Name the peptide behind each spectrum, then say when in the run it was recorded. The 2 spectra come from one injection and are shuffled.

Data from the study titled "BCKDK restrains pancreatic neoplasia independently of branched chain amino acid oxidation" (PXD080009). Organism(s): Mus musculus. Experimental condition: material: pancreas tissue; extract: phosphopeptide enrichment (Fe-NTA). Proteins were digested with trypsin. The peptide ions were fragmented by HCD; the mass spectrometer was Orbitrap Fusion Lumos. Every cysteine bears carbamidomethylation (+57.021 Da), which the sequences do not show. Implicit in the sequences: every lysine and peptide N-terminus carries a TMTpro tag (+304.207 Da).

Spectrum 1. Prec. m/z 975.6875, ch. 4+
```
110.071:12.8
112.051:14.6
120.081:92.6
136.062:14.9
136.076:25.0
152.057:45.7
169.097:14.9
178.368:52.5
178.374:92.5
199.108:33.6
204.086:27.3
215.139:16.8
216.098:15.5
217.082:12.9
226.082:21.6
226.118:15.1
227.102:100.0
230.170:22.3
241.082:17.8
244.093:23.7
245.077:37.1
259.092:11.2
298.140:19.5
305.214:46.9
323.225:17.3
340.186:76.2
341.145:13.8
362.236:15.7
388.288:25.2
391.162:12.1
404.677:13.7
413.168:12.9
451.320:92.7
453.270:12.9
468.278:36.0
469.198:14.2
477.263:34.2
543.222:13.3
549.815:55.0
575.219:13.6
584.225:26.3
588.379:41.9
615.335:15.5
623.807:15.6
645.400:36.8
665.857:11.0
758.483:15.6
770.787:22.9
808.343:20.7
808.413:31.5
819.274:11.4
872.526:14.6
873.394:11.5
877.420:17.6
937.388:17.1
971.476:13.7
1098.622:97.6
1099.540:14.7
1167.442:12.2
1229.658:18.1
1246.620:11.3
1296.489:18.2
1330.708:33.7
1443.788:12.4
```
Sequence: GDM(+15.99)S(+79.97)DEDDENEFFDAPEIITMPENLGHK
Probability: 0.99
Other candidates: none found
Peak annotations: 451.320: y1+ | 588.379: y2+ | 645.400: y3+ | 758.483: y4+ | 872.526: y5+ | 1098.622: y7+ | 549.815: y7++ | 1229.658: y8+ | 615.335: y8++ | 1330.708: y9+ | 665.857: y9++ | 1443.788: y10+ | 362.236: b1+ | 477.263: b2+ | 808.343: b5-H3PO4+ | 937.388: b6-H3PO4+ | 1167.442: b8-H3PO4+ | 1296.489: b9-H3PO4+ | 298.140: int. APE | 340.186: int. PEI | 341.145: int. PEN | 391.162: int. NEF | 413.168: int. DAPE | 453.270: int. PEII | 110.071: H immonium | 120.081: F immonium | 305.214: whole tag
Eluted at 158.1 min

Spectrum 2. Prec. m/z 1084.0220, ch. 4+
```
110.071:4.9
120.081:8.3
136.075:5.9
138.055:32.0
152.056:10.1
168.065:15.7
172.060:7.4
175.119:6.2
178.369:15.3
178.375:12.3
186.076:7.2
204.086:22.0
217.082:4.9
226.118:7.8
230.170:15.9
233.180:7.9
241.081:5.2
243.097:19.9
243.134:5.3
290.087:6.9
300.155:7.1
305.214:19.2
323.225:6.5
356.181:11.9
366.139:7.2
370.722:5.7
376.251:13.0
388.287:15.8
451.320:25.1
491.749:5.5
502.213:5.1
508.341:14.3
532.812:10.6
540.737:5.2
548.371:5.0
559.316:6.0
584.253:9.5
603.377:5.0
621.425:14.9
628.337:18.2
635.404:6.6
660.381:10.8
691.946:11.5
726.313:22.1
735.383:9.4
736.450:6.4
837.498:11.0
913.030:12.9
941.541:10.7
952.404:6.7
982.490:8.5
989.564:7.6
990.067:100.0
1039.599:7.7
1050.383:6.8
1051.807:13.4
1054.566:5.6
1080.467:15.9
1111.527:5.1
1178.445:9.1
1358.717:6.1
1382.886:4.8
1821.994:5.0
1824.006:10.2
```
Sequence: AS(+79.97)NS(+79.97)PEQSSCLEGLDSEVPGPTEDLKTDLGK
Probability: 0.99
Other candidates: none found
Peak annotations: 451.320: y1+ | 508.341: y2+ | 621.425: y3+ | 736.450: y4+ | 837.498: y5+ | 635.404: y6++ | 1382.886: y7+ | 691.946: y7++ | 913.030: y11++ | 941.541: y12++ | 990.067: y13++ | 660.381: y13+++ | 1039.599: y14++ | 376.251: b1+ | 1050.383: b6+ | 1178.445: b7+ | 559.316: b3-H3PO4+ | 726.313: b4-H3PO4+ | 952.404: b6-H3PO4+ | 1080.467: b7-H3PO4+ | 217.082: int. SE | 243.134: int. LE | 300.155: int. LEG | 305.214: whole tag
Eluted at 140.7 min